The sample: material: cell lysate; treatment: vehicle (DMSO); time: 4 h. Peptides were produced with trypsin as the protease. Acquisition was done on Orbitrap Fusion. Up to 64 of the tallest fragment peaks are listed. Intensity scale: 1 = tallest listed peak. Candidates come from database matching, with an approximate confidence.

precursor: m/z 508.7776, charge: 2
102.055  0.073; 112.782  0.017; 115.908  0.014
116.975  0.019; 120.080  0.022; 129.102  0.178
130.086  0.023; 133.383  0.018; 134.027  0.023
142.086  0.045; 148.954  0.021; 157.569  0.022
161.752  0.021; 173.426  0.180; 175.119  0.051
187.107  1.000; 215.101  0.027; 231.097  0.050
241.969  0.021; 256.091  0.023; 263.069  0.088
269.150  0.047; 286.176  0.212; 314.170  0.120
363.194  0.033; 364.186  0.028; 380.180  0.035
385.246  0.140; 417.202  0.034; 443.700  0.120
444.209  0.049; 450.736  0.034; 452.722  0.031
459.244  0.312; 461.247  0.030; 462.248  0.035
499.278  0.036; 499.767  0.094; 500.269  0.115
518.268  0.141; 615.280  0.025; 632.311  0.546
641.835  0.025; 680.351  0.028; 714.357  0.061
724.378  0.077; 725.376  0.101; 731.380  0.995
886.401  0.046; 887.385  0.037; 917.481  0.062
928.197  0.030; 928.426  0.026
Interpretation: VK[+58.0055]VNGGTQR
Confidence: medium
Precursor neutral mass: 1015.541 Da
Fragment matches: 175.119: y1, 269.150: b2-NH3, 286.176: b2, 385.246: b3, 459.244: y8 2+, 461.247: y4, 499.767: prec-H2O 2+, 500.269: prec-NH3 2+, 518.268: y5, 615.280: y6-NH3, 632.311: y6, 714.357: y7-NH3, 731.380: y7, 917.481: y8